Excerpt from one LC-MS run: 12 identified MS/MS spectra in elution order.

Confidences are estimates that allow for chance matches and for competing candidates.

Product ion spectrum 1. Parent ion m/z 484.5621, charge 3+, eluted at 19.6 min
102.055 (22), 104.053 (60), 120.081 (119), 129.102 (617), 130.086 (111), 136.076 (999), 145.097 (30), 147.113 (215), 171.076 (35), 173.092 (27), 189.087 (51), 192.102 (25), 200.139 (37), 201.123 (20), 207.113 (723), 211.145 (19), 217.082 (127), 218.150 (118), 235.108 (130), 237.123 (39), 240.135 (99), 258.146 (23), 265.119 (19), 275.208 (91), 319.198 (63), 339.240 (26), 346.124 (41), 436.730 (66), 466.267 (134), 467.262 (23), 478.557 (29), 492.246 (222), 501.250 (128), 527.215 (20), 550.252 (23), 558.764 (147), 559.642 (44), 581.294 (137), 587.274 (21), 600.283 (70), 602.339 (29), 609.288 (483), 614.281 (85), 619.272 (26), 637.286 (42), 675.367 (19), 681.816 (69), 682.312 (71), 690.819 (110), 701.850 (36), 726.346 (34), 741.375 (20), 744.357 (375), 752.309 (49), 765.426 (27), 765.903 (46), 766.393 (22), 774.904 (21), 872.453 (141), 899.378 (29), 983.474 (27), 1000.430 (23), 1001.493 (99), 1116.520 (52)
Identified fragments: 147.113 is y1 | 218.150 is y2 | 319.198 is y3 | 466.267 is y4 | 581.294 is y5 | 744.357 is y6 | 872.453 is y7 | 436.730 is y7(2+) | 1001.493 is y8 | 501.250 is y8(2+) | 1116.520 is y9 | 558.764 is y9(2+) | 609.288 is y10(2+) | 690.819 is y11(2+) | 235.108 is b2 | 129.102 is y1-18 | 130.086 is y1-17 | 200.139 is y2-18 | 201.123 is y2-17 | 726.346 is y6-18 | 492.246 is y8-18(2+) | 550.252 is y9-17(2+) | 600.283 is y10-18(2+) | 681.816 is y11-18(2+) | 682.312 is y11-17(2+) | 207.113 is a2 | 478.557 is p-18(3+) | 145.097 is int. TA-28 | 173.092 is int. TA | 189.087 is int. TD-28 | 217.082 is int. TD | 237.123 is int. YT-28 | 240.135 is int. EK-18 | 258.146 is int. EK | 265.119 is int. YT | 346.124 is int. TDE | 527.215 is int. YDFT | 102.055 is Imm-E | 120.081 is Imm-F | 136.076 is Imm-Y
Possible identities:
#1 AYTDEKYDFTAK, 0.99
Calculated monoisotopic mass: 1450.6616 Da; Bond coverage: 11 of 11; Measured neutral mass: 1450.664 Da

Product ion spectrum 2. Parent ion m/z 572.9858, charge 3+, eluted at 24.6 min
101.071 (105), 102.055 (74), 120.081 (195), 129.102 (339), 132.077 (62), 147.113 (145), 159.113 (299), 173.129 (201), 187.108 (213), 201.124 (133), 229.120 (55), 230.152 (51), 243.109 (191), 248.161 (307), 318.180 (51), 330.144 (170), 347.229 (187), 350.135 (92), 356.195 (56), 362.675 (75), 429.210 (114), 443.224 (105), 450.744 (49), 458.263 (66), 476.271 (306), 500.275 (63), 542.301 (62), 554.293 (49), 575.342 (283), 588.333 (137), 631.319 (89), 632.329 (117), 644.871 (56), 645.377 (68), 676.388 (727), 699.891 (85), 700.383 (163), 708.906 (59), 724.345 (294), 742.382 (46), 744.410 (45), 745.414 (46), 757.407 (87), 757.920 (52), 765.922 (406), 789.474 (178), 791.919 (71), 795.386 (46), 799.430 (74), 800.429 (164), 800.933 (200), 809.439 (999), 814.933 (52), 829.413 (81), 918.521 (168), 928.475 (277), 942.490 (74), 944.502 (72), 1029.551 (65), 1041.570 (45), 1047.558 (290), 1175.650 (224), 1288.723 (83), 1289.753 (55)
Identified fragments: 147.113 is y1 | 248.161 is y2 | 347.229 is y3 | 476.271 is y4 | 575.342 is y5 | 676.388 is y6 | 789.474 is y7 | 918.521 is y8 | 1047.558 is y9 | 1175.650 is y10 | 588.333 is y10(2+) | 644.871 is y11(2+) | 708.906 is y12(2+) | 765.922 is y13(2+) | 809.439 is y14(2+) | 187.108 is b2 | 429.210 is b4 | 799.430 is b7 | 928.475 is b8 | 1041.570 is b9 | 129.102 is y1-18 | 230.152 is y2-18 | 458.263 is y4-18 | 1029.551 is y9-18 | 699.891 is y12-18(2+) | 700.383 is y12-17(2+) | 757.407 is y13-17(2+) | 800.429 is y14-18(2+) | 800.933 is y14-17(2+) | 159.113 is a2 | 173.129 is int. TV-28 | 201.124 is int. TV | 229.120 is int. VE | 243.109 is int. NQ | 330.144 is int. SNQ | 356.195 is int. NQI | 443.224 is int. SNQI | 500.275 is int. IKEE | 101.071 is Imm-Q | 102.055 is Imm-E | 645.377 is y11(2+) 13C
Possible identities:
#1 VSNQIKEEITVEVTK, 0.99
Calculated monoisotopic mass: 1715.9305 Da; Bond coverage: 14 of 14; Measured neutral mass: 1715.936 Da

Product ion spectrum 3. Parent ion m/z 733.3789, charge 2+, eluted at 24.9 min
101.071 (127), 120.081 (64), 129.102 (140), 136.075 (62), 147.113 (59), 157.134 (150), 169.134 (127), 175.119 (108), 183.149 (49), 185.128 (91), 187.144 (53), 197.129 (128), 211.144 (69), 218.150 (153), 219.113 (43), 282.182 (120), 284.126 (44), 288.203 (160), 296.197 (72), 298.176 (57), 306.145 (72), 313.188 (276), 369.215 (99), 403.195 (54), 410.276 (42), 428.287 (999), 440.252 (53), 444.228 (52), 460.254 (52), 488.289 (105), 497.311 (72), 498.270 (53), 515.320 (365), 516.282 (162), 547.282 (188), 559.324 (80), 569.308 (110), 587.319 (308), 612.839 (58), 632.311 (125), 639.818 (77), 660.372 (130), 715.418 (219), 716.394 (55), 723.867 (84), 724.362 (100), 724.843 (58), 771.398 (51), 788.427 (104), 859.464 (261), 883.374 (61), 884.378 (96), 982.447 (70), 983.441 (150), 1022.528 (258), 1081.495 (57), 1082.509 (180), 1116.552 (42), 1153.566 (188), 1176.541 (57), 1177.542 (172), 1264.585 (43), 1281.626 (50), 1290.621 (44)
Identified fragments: 147.113 is y1 | 218.150 is y2 | 460.254 is y4 | 547.282 is y5 | 660.372 is y6 | 788.427 is y7 | 859.464 is y8 | 1022.528 is y9 | 1153.566 is y10 | 1281.626 is y11 | 185.128 is b2 | 313.188 is b3 | 444.228 is b4 | 129.102 is y1-18 | 771.398 is y7-17 | 632.311 is y11-18(2+) | 157.134 is a2 | 101.071 is Imm-Q | 136.075 is Imm-Y
Possible identities:
#1 AIQMYAQISNQAK, 0.99
Calculated monoisotopic mass: 1464.7395 Da; Bond coverage: 10 of 12; Measured neutral mass: 1464.743 Da

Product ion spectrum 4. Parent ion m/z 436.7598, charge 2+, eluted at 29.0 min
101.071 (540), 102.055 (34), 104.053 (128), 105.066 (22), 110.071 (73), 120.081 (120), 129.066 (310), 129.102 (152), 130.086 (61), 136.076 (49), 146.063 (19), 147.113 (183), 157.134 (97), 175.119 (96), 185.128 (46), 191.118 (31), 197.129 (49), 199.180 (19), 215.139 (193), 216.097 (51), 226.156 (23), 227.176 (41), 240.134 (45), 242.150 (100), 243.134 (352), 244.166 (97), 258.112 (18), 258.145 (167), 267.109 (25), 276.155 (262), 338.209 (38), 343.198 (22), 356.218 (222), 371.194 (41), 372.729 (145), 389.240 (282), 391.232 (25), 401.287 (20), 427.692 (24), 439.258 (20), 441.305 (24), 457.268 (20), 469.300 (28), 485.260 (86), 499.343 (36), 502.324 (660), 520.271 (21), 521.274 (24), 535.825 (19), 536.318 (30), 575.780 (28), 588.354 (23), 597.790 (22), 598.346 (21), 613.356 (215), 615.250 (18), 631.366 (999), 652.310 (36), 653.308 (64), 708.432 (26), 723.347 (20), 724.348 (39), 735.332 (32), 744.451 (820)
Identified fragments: 147.113 is y1 | 276.155 is y2 | 389.240 is y3 | 502.324 is y4 | 631.366 is y5 | 744.451 is y6 | 372.729 is y6(2+) | 129.066 is b2 | 242.150 is b3 | 371.194 is b4 | 129.102 is y1-18 | 130.086 is y1-17 | 258.145 is y2-18 | 613.356 is y5-18 | 101.071 is a2 | 343.198 is a4 | 157.134 is int. AL-28 | 185.128 is int. AL | 199.180 is int. LL-28 | 215.139 is int. LE-28 | 227.176 is int. LL | 243.134 is int. LE | 338.209 is int. LEL-18 | 356.218 is int. LEL | 469.300 is int. LELL | 485.260 is int. ELLE | 102.055 is Imm-E
Possible identities:
#1 GALELLEK, 0.99
Calculated monoisotopic mass: 871.5015 Da; Bond coverage: 6 of 7; Measured neutral mass: 871.505 Da

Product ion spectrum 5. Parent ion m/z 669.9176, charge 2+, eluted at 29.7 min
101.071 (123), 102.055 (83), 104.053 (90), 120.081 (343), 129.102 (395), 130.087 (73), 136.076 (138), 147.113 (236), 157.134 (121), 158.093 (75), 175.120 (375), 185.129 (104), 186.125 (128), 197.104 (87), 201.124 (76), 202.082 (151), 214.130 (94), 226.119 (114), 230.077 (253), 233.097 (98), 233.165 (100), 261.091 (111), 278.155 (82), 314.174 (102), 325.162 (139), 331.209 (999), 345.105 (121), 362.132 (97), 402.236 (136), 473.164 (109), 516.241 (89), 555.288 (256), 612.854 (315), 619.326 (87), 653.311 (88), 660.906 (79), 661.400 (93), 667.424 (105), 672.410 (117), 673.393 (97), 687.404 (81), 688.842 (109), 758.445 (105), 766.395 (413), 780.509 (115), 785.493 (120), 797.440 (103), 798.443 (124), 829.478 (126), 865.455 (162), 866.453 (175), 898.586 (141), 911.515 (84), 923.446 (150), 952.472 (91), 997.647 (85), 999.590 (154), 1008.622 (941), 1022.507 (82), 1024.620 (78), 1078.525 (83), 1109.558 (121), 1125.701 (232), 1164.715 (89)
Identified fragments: 175.120 is y1 | 331.209 is y3 | 672.410 is y6 | 785.493 is y7 | 898.586 is y8 | 997.647 is y9 | 1125.701 is y10 | 214.130 is b2 | 667.424 is b6 | 780.509 is b7 | 1008.622 is b9 | 1164.715 is b11 | 158.093 is y1-17 | 197.104 is b2-17 | 325.162 is b3-17 | 660.906 is p-18(2+) | 661.400 is p-17(2+) | 101.071 is Imm-Q
Possible identities:
#1 GRQVLIIIDGVR, 0.99
Calculated monoisotopic mass: 1337.8143 Da; Bond coverage: 8 of 11; Measured neutral mass: 1337.821 Da

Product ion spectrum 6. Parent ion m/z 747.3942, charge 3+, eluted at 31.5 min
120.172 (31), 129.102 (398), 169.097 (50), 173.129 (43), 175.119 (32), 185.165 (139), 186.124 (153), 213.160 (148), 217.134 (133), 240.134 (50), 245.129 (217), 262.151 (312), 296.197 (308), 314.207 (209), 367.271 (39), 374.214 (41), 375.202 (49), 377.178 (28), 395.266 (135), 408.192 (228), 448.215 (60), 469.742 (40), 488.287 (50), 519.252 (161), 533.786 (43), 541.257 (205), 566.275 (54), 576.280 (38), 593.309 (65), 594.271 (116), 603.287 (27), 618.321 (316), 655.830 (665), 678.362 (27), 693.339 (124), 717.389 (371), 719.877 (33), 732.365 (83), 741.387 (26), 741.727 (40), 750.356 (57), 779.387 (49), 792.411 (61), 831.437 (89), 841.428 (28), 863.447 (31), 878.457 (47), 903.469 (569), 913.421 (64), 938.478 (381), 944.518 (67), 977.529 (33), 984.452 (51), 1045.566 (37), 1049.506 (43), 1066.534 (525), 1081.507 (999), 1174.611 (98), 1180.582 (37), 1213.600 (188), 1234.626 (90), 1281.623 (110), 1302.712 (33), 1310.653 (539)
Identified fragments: 175.119 is y1 | 678.362 is y6 | 841.428 is y7 | 938.478 is y8 | 469.742 is y8(2+) | 533.786 is y9(2+) | 732.365 is b6 | 831.437 is b7 | 944.518 is b8 | 1045.566 is b9 | 1174.611 is b10 | 1302.712 is b11 | 741.387 is p-18(3+) | 741.727 is p-17(3+)
Possible identities:
#1 RFEVAEVLTEKPYMTATVR, 0.90
Calculated monoisotopic mass: 2239.1671 Da; Bond coverage: 9 of 18; Measured neutral mass: 2239.161 Da

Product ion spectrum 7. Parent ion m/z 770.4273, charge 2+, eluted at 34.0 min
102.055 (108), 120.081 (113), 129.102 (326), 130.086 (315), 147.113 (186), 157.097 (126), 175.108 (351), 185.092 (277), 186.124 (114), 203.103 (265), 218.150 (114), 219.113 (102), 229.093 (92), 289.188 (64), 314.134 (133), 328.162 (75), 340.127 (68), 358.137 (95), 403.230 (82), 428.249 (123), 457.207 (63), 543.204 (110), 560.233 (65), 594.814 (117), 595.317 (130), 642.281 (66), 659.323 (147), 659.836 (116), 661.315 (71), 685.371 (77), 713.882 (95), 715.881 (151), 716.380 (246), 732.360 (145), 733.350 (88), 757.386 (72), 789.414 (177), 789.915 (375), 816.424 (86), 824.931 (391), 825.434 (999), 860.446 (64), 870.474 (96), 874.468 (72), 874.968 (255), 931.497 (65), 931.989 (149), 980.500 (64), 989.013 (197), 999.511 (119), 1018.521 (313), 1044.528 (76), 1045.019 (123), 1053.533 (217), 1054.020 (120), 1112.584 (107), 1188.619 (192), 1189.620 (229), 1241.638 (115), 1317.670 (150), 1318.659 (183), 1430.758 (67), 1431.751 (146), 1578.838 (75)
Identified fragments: 147.113 is y1 | 757.386 is y6 | 870.474 is y7 | 999.511 is y8 | 1241.638 is y10 | 685.371 is y11(2+) | 713.882 is y12(2+) | 428.249 is b4 | 129.102 is y1-18 | 130.086 is y1-17 | 102.055 is Imm-E | 120.081 is Imm-F
Possible identities:
#1 LGKELELFTFSQK, 0.90
Calculated monoisotopic mass: 1538.8344 Da; Bond coverage: 8 of 12; Measured neutral mass: 1538.840 Da
Probable second peptide in the scan: TTENNVAFLEGLGTKAEENAAK (3+), giving 203.103 is b2 | 218.150 is y2 | 289.188 is y3 | 403.230 is y4 | 560.233 is b5 | 661.315 is y6 | 860.446 is y8 | 1188.619 is y12

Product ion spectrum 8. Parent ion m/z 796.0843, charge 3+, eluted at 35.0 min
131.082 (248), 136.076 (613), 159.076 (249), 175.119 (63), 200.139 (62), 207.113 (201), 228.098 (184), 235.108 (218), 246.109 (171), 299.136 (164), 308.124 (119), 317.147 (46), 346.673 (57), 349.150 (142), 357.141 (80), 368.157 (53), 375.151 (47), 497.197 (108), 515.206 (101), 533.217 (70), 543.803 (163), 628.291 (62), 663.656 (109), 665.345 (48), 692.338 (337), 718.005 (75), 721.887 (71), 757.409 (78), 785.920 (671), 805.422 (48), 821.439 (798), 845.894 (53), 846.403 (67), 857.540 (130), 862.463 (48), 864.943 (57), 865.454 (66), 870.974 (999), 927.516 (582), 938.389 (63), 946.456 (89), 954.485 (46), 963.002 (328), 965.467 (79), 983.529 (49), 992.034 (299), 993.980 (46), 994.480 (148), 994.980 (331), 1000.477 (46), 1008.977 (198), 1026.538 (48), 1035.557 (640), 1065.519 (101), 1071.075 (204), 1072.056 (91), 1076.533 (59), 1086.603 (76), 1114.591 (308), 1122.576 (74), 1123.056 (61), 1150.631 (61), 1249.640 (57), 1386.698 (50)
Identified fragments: 175.119 is y1 | 857.540 is y8 | 1086.603 is y10 | 543.803 is y10(2+) | 665.345 is y12(2+) | 721.887 is y13(2+) | 757.409 is y14(2+) | 785.920 is y15(2+) | 821.439 is y16(2+) | 870.974 is y17(2+) | 927.516 is y18(2+) | 992.034 is y19(2+) | 1035.557 is y20(2+) | 1071.075 is y21(2+) | 1114.591 is y22(2+) | 159.076 is b2 | 246.109 is b3 | 317.147 is b4 | 533.217 is b6 | 862.463 is y17-17(2+) | 983.529 is y19-17(2+) | 1026.538 is y20-18(2+) | 228.098 is b3-18 | 299.136 is b4-18 | 515.206 is b6-18 | 628.291 is b7-18 | 131.082 is a2 | 375.151 is int. SASE
Possible identities:
#1 SASASEIVAGALQDNDVGTIVGRR, 0.99
Calculated monoisotopic mass: 2385.2248 Da; Bond coverage: 14 of 23; Measured neutral mass: 2385.231 Da

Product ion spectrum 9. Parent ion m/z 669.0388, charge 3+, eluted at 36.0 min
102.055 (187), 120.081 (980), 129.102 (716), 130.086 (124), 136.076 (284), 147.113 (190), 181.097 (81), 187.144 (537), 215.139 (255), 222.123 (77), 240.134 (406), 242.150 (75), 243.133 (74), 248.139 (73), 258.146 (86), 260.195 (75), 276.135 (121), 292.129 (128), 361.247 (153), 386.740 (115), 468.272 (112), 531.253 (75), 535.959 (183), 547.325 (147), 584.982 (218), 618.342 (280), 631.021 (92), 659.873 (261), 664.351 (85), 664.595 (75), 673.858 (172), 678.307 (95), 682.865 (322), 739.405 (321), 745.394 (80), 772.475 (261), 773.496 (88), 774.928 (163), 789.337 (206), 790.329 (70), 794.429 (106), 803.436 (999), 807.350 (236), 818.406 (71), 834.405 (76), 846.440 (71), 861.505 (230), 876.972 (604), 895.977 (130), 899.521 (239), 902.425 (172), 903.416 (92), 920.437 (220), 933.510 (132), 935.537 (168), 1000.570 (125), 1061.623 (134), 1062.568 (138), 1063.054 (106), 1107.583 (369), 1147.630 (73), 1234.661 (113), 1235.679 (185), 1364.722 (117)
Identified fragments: 147.113 is y1 | 899.521 is y8 | 1000.570 is y9 | 1147.630 is y10 | 1234.661 is y11 | 846.440 is y16(2+) | 895.977 is y17(2+) | 215.139 is b2 | 129.102 is y1-18 | 130.086 is y1-17 | 673.858 is y12-17(2+) | 794.429 is y15-17(2+) | 187.144 is a2 | 240.134 is int. SGI-18 | 242.150 is int. GIA | 258.146 is int. SGI | 102.055 is Imm-E | 120.081 is Imm-F
Possible identities:
#1 TIVSGIAESFTPEEIVGKK, 0.90
Calculated monoisotopic mass: 2004.0779 Da; Bond coverage: 7 of 18; Measured neutral mass: 2004.095 Da

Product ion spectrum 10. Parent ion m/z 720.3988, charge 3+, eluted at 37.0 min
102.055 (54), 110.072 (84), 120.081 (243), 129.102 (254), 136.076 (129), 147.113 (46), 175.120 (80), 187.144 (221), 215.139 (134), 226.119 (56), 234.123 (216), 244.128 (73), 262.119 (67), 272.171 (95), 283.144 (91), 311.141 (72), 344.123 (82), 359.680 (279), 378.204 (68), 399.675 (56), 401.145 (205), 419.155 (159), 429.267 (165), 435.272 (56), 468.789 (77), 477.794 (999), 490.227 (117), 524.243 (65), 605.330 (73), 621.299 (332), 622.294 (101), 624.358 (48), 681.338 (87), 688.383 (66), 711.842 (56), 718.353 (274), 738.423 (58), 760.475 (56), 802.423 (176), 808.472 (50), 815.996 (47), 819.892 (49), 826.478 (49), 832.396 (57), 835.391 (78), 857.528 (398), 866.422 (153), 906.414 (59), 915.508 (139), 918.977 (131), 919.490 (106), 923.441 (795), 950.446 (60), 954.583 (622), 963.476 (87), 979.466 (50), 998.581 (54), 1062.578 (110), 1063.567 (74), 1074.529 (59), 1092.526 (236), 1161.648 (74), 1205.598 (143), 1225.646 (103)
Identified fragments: 147.113 is y1 | 760.475 is y7 | 857.528 is y8 | 429.267 is y8(2+) | 954.583 is y9 | 477.794 is y9(2+) | 244.128 is b2 | 605.330 is b5 | 963.476 is b9 | 1092.526 is b10 | 1205.598 is b11 | 129.102 is y1-18 | 226.119 is b2-18 | 624.358 is int. PPGIMK | 102.055 is Imm-E | 120.081 is Imm-F
Possible identities:
#1 DKFTISVGDELPPGIMKLAK, 0.90
Calculated monoisotopic mass: 2158.1708 Da; Bond coverage: 8 of 19; Measured neutral mass: 2158.175 Da

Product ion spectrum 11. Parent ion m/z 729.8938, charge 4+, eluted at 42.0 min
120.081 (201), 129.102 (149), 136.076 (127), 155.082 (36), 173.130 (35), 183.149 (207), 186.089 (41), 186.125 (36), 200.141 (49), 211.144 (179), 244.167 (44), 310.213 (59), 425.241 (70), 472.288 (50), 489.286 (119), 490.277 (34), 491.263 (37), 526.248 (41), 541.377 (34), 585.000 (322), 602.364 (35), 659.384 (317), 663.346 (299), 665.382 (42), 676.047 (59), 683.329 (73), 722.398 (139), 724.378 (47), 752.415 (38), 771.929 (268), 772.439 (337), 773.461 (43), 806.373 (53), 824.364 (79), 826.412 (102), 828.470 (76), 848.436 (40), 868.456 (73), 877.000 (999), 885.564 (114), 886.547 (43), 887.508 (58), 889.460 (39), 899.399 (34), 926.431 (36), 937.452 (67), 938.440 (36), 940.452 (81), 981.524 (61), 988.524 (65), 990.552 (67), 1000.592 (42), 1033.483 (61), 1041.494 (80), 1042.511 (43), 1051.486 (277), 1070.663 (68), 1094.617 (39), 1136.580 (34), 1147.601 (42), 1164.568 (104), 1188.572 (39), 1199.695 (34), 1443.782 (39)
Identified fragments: 489.286 is y4 | 602.364 is y5 | 659.384 is y6 | 885.564 is y8 | 1070.663 is y10 | 1199.695 is y11 | 1443.782 is y13 | 722.398 is y13(2+) | 771.929 is y14(2+) | 828.470 is y15(2+) | 877.000 is y16(2+) | 585.000 is y16(3+) | 990.552 is y19(2+) | 186.089 is b2 | 824.364 is b7 | 937.452 is b8 | 1051.486 is b10 | 526.248 is b10(2+) | 1164.568 is b11 | 1033.483 is b10-18 | 1136.580 is a11 | 183.149 is int. IP-28 | 186.125 is int. GK | 211.144 is int. IP | 310.213 is int. PIV | 425.241 is int. PIVD | 683.329 is int. PIVDEE | 136.076 is Imm-Y
Possible identities:
#1 ANMKEYSIGGIPIVDEEGKLIGIVTNR, 0.99
Calculated monoisotopic mass: 2915.5426 Da; Bond coverage: 14 of 26; Measured neutral mass: 2915.546 Da

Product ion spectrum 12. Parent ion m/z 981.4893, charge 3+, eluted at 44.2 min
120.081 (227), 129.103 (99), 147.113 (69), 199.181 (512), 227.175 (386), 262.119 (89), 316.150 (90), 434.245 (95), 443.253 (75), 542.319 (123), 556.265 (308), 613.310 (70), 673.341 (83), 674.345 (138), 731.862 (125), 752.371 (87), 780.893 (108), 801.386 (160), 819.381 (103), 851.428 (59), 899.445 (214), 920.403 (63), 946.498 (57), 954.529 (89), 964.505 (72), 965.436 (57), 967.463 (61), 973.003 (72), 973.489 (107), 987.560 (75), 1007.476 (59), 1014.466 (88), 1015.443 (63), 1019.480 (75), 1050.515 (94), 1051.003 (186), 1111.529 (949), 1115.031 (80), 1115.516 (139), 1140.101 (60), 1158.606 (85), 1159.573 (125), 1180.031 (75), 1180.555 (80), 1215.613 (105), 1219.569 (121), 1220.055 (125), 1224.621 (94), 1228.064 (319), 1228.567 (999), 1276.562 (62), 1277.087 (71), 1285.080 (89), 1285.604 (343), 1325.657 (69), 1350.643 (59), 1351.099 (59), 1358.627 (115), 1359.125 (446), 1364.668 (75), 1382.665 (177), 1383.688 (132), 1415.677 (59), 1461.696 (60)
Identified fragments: 147.113 is y1 | 434.245 is y3 | 752.371 is y6 | 899.445 is y7 | 1014.466 is y8 | 1111.529 is y9 | 556.265 is y9(2+) | 1224.621 is y10 | 1325.657 is y11 | 1382.665 is y12 | 1358.627 is y24(2+) | 227.175 is b2 | 443.253 is b4 | 542.319 is b5 | 987.560 is b9 | 674.345 is b12(2+) | 1461.696 is b13 | 780.893 is b14(2+) | 129.103 is y1-18 | 1364.668 is y12-18 | 1019.480 is y18-17(2+) | 1215.613 is b11-17 | 851.428 is b16-17(2+) | 199.181 is a2 | 262.119 is int. NF | 316.150 is int. SEV | 120.081 is Imm-F
Possible identities:
#1 LLSEVMSKVNMDNVGTLPDFGNFC[+71.0371]IK, 0.90
Measured neutral mass: 2941.446 Da

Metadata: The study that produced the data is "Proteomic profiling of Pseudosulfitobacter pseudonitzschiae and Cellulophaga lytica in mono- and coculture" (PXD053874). Species listed for the study: Cellulophaga lytica and Pseudosulfitobacter pseudonitzschiae. The study examines how coculture on agar affects the proteomes of the marine bacteria Pseudosulfitobacter pseudonitzschiae SW and Cellulophaga lytica PlyA2, which interact through microbial hitchhiking. Monocultures of each strain and cocultures were grown on rich marine agar, with four biological replicate plates per condition, and analysed by label-free shotgun proteomics. The sample: material: cells from agar colonies; medium: RMAR agar (1.2% agar). The digestion used trypsin. Mass spectrometer: Orbitrap Exploris 480. Fragmentation method: HCD.